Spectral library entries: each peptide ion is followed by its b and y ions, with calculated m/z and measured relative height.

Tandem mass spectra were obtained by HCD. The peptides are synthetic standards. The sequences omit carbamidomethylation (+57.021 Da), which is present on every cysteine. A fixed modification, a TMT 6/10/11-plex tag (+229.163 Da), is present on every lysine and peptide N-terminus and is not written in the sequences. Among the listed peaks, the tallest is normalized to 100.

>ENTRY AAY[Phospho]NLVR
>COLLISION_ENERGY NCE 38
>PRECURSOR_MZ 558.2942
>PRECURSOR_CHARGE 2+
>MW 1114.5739
MZ         norm. int. ion
175.119    100.0      y1
274.187    18.0       y2
301.207    26.0       b1
372.244    16.0       b2
387.271    5.0        y3
501.314    2.0        y4
615.274    10.0       b3
729.317    62.0       b4
744.344    4.0        y5
815.381    21.0       y6
842.401    48.0       b5
941.469    26.0       b6

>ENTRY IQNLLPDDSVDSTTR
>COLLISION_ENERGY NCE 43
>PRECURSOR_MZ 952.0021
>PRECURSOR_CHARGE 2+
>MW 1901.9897
MZ         norm. int. ion
175.119    34.0       y1
276.167    9.0        y2
343.254    51.0       b1
377.214    5.0        y3
464.246    100.0      y4
471.313    42.0       b2
579.273    6.0        y5
585.356    79.0       b3
678.342    2.0        y6
698.440    47.0       b4
765.374    41.0       y7
811.524    24.0       b5
880.401    25.0       y8
995.428    2.0        y9
1023.604   2.0        b7
1092.480   17.0       y10
1138.631   3.0        b8
1205.564   4.0        y11
1318.649   1.0        y12
1432.691   2.0        y13

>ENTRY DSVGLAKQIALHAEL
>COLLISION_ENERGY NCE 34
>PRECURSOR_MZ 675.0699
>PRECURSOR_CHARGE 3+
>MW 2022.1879
MZ         norm. int. ion
132.102    4.0        y1
345.197    19.0       b1
432.229    4.0        b2
469.241    13.0       y4
531.298    4.0        b3
565.353    30.0       b7^2
582.325    3.0        y5
629.382    49.0       b8^2
685.924    42.0       b9^2
701.403    6.0        b5
721.443    100.0      b10^2
772.440    4.0        b6
777.985    90.0       b11^2
840.006    6.0        y14^2

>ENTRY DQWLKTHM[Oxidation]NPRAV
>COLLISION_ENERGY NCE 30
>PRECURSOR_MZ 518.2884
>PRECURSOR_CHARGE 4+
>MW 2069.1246
MZ         norm. int. ion
345.197    28.6       b1
420.711    14.3       y7^2
442.277    57.1       y4
456.599    57.1       b7^3
473.256    42.8       b2
505.611    42.8       b8^3
543.625    28.6       b9^3
556.320    57.1       y5
565.342    100.0      b5^2
615.866    85.7       b6^2
649.864    14.3       y9^2
659.335    42.8       b3
684.395    14.3       b7^2
703.356    28.6       y6